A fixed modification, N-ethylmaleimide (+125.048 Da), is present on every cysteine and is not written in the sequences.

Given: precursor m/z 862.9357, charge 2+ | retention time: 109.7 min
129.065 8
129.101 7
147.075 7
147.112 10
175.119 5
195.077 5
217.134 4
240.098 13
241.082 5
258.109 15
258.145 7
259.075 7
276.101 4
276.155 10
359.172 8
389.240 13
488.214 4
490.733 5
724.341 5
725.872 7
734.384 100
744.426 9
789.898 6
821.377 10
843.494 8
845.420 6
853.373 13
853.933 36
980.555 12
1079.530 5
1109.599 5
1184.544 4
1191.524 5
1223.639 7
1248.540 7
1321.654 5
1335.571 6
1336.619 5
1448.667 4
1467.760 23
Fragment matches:
y1	147.11
y2	276.16
y3	389.24
y6	744.43
y7	843.49
y8	980.56
y9	1109.60
y10	1223.64
y12	1467.76
y12(2+)	734.38
b2	258.11
b11	1336.62
y1-18	129.10
y2-18	258.15
y12-17(2+)	725.87
y13-17(2+)	789.90
b2-18	240.10
b2-17	241.08
precursor-18(2+)	853.93
int PFN	359.17
int PFNE	488.21
int PFNEHV	724.34
Top hit: EQPFNEHVQQVLEK
Confidence in the match: near certain
PTMs: none | Calculated monoisotopic mass: 1723.8529 Da | Bond coverage: 9 of 13 | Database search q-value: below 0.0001 | Species: Drosophila melanogaster | Precursor neutral mass: 1723.857 Da

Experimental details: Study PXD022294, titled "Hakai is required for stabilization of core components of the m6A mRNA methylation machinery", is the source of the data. The sample under study is from Drosophila melanogaster. Recorded for this sample: strain: S2R+; material: cells; genotype: control knockdown (lacZ dsRNA). Proteins were cut into peptides with trypsin. How were the spectra acquired? On Q Exactive Plus, using HCD.